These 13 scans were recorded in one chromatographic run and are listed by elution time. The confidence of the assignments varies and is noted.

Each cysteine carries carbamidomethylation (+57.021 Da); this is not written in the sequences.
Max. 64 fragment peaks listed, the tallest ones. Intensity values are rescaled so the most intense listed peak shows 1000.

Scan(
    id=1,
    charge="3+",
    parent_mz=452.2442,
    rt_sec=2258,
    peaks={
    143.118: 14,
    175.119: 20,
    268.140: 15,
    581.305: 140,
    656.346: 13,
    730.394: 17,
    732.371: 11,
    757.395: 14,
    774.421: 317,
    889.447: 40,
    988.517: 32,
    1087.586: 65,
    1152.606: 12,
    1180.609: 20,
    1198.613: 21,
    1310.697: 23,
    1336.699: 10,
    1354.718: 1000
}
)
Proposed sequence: [Gln->pyro-Glu]-QRVVDTGGRVER
Confidence: 0.90
PTMs: cyclisation to pyroglutamate on the N-terminus
Calculated mass: 1353.7113 Da
Mass error: -0.4 ppm
What each peak is:
precursor	1354.718
y7	774.421
b5	581.305
y10	1087.586
y8	889.447
y9	988.517
y1	175.119
b11	1180.609
b2	268.140
y7-NH3	757.395
y6-NH3	656.346
a11	1152.606

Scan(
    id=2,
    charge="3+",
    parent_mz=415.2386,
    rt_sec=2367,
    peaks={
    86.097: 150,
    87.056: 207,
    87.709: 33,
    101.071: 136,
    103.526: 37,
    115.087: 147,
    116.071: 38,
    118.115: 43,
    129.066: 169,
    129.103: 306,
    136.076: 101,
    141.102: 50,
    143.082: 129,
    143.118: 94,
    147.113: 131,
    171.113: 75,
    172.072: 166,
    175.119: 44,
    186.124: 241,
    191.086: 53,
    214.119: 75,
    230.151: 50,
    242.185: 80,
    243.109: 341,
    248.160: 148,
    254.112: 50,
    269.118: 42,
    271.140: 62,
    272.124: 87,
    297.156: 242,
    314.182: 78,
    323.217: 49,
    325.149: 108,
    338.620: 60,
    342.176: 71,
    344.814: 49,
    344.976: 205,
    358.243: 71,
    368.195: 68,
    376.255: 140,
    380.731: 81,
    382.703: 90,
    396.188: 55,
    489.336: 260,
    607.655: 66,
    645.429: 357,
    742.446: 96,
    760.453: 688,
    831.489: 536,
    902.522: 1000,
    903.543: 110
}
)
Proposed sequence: AGNVAADGVIKTK
Confidence: 0.99
PTMs: none
Calculated mass: 1242.6932 Da
Mass error: +0.6 ppm
What each peak is:
y9	902.522
y7	760.453
y8	831.489
y6	645.429
b3	243.109
y1-H2O	129.103
y4	489.336
internal NV-CO	186.124
imm N	87.056
b2	129.066
internal GN	172.072
imm L/I	86.097
y2	248.160
internal AA-CO	115.087
y3	376.255
a2	101.071
y1	147.113
internal AA	143.082
b4-NH3	325.149
y7-H2O	742.446
internal VA-CO	143.118
internal DGV	272.124
y7^2	380.731
internal IK	242.185
a4	314.182
internal VA	171.113
internal NV	214.119
y3-H2O	358.243
b4	342.176
internal GNV	271.140
b5-NH3	396.188
y2-H2O	230.151
y6^2	323.217
y2-NH3^2	116.071

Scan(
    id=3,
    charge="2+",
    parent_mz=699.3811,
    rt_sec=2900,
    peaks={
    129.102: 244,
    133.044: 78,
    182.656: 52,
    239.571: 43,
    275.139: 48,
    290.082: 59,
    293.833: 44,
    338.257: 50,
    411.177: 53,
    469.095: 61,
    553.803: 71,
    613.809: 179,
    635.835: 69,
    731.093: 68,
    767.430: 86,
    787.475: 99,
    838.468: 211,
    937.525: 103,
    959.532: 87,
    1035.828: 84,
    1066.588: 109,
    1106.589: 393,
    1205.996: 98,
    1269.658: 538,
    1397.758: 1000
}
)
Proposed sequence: KYFGDGTGVGLRK
Confidence: 0.90
PTMs: none
Calculated mass: 1396.7463 Da
Mass error: +1.0 ppm
What each peak is:
precursor	1397.758
y12	1269.658
y11	1106.589
y1-H2O	129.102
y8	787.475
y10	959.532
y11^2	553.803
b2-NH3	275.139

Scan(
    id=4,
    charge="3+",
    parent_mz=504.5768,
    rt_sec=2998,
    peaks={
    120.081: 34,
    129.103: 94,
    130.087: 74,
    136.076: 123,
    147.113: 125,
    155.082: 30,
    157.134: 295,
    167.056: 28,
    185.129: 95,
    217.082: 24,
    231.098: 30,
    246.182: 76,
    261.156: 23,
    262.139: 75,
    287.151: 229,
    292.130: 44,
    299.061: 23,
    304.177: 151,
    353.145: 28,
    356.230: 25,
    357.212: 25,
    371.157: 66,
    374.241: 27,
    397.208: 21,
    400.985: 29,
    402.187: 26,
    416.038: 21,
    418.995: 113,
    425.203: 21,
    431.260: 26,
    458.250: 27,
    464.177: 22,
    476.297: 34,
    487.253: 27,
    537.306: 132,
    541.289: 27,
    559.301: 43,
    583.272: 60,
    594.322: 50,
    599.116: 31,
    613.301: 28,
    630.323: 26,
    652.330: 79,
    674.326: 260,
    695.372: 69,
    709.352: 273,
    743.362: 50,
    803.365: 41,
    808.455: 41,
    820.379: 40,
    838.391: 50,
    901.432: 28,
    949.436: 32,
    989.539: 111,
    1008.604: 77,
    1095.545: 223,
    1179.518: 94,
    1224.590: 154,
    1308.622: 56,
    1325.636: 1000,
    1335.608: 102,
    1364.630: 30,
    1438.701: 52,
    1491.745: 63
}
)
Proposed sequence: FRPGTDEGDYQVK
Confidence: 0.99
PTMs: none
Calculated mass: 1510.7052 Da
Mass error: +2.2 ppm
What each peak is:
y6	709.352
b6	674.326
b2-NH3	287.151
b2	304.177
y4	537.306
y1	147.113
imm Y	136.076
y1-H2O	129.103
y5	652.330
y2	246.182
y1-NH3	130.087
internal PGTD	371.157
y7	838.391
b5	559.301
b7	803.365
y7-H2O	820.379
imm F	120.081
y12	1364.630
b5-H2O	541.289
y3	374.241
b4	458.250
b7^2	402.187
y3-H2O	356.230
y3-NH3	357.212
internal GDYQ	464.177
Looks chimeric with: ALTELRQDGTYDK (3+), giving b2 185.129, y2 262.139, y3 425.203, y5 583.272, y9 1095.545, y10 1224.590, y11 1325.636

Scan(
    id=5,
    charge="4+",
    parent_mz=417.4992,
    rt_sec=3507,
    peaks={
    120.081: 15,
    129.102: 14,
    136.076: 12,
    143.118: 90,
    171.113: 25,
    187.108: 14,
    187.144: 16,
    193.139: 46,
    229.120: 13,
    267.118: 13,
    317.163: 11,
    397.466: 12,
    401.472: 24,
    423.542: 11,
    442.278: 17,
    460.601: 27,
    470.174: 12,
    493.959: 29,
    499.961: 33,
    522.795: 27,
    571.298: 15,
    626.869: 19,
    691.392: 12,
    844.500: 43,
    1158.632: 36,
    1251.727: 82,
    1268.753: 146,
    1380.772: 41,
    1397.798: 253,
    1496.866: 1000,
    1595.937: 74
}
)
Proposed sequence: AVVESIQRVSRPGLR
Confidence: 0.90
PTMs: none
Calculated mass: 1665.9638 Da
Mass error: +2.3 ppm
From protein: Small ribosomal subunit protein uS8 (rpsH, P0A7X0)
Position in protein: 70-84
What each peak is:
y13	1496.866
y12	1397.798
y11	1268.753
a2	143.118
y11-NH3	1251.727
y14	1595.937
y12-NH3	1380.772
b13^3	460.601
b2	171.113
y4	442.278
internal VS	187.108
internal VE	229.120

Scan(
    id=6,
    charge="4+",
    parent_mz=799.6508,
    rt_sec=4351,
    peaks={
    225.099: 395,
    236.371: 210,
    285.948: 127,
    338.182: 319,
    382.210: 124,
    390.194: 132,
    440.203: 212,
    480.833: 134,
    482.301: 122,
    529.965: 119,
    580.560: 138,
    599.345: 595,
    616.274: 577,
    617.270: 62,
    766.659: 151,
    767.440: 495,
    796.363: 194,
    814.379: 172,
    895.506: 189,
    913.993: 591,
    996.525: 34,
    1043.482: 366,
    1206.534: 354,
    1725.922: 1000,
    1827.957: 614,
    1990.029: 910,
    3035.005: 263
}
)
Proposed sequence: SHLYDPTTQYYTGEYPKQKQPAPGVQAK
Confidence: 0.90
PTMs: none
Calculated mass: 3194.5673 Da
Mass error: +2.1 ppm
What each peak is:
y16	1725.922
y18	1990.029
y6	599.345
y17^2	913.993
b5	616.274
y8	767.440
b2	225.099
b9	1043.482
b10	1206.534
b3	338.182
b7-H2O	796.363
y9	895.506
b7	814.379
internal PGVQ	382.210

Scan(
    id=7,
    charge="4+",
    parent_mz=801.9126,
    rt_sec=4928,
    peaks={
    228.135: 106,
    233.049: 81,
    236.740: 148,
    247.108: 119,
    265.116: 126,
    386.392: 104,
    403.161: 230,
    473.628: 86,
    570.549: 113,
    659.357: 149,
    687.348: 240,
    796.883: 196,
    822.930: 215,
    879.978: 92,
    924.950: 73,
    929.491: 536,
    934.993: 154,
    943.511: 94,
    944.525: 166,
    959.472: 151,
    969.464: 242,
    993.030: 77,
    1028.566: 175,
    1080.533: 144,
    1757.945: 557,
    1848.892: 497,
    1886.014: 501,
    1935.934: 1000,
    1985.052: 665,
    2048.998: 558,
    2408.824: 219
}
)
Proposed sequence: VKVETTDGVVQLSGTVETQEQSDRAESIAK
Confidence: 0.60
What each peak is:
y18	1935.934
y19	2048.998
b9	929.491
y17	1848.892
b10	1028.566
y9-NH3	959.472
y20-NH3^2	1080.533
internal VQ	228.135
y17^2	924.950

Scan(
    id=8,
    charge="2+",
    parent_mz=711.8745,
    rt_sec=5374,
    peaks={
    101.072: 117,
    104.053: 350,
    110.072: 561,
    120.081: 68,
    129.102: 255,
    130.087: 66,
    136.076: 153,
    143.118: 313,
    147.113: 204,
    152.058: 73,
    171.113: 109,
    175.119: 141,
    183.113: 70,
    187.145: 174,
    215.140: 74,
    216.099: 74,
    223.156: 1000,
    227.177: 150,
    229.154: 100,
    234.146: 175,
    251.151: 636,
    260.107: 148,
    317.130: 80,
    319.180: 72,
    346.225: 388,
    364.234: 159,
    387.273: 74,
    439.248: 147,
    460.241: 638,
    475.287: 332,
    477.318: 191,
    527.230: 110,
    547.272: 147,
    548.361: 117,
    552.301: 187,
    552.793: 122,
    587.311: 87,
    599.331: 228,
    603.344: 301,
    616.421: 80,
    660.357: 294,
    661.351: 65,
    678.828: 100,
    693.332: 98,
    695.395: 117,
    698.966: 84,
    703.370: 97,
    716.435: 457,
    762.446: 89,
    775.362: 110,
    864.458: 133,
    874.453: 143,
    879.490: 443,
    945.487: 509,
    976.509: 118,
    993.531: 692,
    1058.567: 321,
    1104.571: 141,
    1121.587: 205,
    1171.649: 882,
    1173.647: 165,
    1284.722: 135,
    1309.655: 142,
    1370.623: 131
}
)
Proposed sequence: LGMQNYLQSQIK
Confidence: 0.99
PTMs: none
Calculated mass: 1421.7337 Da
Mass error: +0.5 ppm
What each peak is:
y8	993.531
y6	716.435
y7	879.490
imm M	104.053
y4	475.287
a2	143.118
y5	603.344
y1-H2O	129.102
y9	1121.587
y1	147.113
y9-H2O^2	552.301
imm Y	136.076
y11	1309.655
y9-NH3	1104.571
y9-NH3^2	552.793
y8-NH3	976.509
imm Q	101.072
b5-NH3	527.230
b2	171.113
precursor-NH3^2	703.370
internal GMQ	317.130
y1-NH3	130.087
Looks chimeric with: HILIAVDLSPESK (2+), giving y2 234.146, b2 251.151, b3 364.234, y4 460.241, b4 477.318, y5 547.272, y6 660.357, b7 762.446, y8 874.453, y9 945.487, y10 1058.567, y11 1171.649

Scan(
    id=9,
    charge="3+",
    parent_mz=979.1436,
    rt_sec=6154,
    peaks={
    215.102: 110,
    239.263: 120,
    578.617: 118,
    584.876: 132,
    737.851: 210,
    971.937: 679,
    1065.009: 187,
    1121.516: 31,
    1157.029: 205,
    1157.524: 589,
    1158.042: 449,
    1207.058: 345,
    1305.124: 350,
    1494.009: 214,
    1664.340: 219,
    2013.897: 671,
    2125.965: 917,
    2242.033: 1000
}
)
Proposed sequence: VDLPVVADIAPEQDDSVEPRDNTGMPR
Confidence: 0.60
What each peak is:
y20	2242.033
y17^2	971.937
y18	2013.897
y21^2	1157.029
b20-NH3^2	1065.009
b2	215.102
y20^2	1121.516

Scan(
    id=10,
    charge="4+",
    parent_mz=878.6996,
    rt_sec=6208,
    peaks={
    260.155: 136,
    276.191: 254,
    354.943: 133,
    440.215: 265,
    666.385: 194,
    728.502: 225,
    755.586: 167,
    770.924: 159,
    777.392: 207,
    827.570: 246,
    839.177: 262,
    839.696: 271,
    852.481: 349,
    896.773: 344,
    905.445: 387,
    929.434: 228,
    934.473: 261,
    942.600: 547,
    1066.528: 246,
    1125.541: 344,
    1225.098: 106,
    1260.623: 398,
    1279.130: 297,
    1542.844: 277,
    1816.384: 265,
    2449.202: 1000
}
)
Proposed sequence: SAPDVQLLMNDSQNDQSKQNDQIDVLLAKGVK
Confidence: 0.60
What each peak is:
y9	942.600
y24^3	896.773
y23^2	1279.130
internal PDVQ	440.215
y30^4	839.177
y25^3	934.473
y8	827.570
y7	728.502
internal PDVQLL	666.385
y14^2	770.924

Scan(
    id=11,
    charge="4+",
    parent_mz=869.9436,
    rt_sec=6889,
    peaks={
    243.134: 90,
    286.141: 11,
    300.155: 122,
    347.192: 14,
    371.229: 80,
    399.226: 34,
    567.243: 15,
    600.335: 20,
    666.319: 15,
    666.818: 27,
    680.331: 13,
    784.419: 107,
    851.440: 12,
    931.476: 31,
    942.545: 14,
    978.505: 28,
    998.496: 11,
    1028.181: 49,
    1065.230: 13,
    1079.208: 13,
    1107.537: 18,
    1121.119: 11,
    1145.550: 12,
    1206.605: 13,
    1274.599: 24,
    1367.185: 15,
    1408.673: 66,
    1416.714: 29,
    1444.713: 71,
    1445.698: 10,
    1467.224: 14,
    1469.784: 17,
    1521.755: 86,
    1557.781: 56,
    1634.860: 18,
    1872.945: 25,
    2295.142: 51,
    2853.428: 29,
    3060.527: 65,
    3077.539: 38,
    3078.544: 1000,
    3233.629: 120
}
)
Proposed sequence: IEGVPESNVSRDLFEGLLISDVEGHPSPGVAEK
Confidence: 0.90
PTMs: none
Calculated mass: 3475.7471 Da
Mass error: -0.5 ppm
What each peak is:
y29	3078.544
b3	300.155
y8	784.419
b2	243.134
y15	1521.755
a4	371.229
y14	1408.673
y29-H2O	3060.527
b4	399.226
y10	978.505
y6	600.335
y11	1107.537
y3	347.192
y12	1206.605
y24^3	851.440
internal EGV	286.141

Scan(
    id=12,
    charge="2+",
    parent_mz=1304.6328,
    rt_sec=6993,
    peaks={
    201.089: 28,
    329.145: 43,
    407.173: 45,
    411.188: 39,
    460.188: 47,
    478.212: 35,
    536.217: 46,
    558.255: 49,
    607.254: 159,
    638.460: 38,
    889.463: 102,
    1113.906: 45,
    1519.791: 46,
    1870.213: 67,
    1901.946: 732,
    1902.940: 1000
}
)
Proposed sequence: FMQEAVPEGTGGMSAIIGLDDASIAK
Confidence: 0.60
What each peak is:
y20	1902.940
b5	607.254
y9	889.463
internal MQEA	460.188
b4	536.217
b3	407.173
internal QEA	329.145

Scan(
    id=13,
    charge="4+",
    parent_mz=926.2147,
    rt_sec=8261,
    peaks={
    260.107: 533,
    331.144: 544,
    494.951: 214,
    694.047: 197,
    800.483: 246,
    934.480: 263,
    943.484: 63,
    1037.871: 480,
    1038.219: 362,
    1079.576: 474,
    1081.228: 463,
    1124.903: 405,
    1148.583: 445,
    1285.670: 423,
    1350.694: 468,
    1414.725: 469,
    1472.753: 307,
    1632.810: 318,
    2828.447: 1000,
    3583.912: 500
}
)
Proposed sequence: CVAMEGLIEEANEVIESTEKNEVRDAALIAAAQK
Confidence: 0.60
What each peak is:
y26	2828.447
b3	331.144
b2	260.107
y29^3	1037.871
y26^2	1414.725
y24^2	1285.670
y26^3	943.484

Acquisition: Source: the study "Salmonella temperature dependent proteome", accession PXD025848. The sample originates from Salmonella enterica subsp. enterica serovar Typhimurium str. 14028S. The study examines how Salmonella Typhimurium adapts its proteome to growth outside the host, combining nutrient-rich (LB) or minimal (PCN) medium with growth temperatures from 8 °C to 37 °C. Whole-cell lysates of wild-type cultures at late-log phase were analysed by label-free quantification, with three biological replicates per condition. Each lower temperature was compared with 37 °C in the same medium. Late-log cells lysed in 9.3 M urea; DTT reduction, iodoacetamide alkylation, LysC/trypsin digestion; nano-LC on PepMap C18 (50 cm, 180 min gradient) with Q Exactive Plus, data-dependent MS/MS, label-free quantification. Sample details: strain: 14028s (NCTC 12023); genotype: wild type; material: whole cell lysate; treatment: growth temperature 20 °C; medium: LB medium. Protein cleavage by trypsin.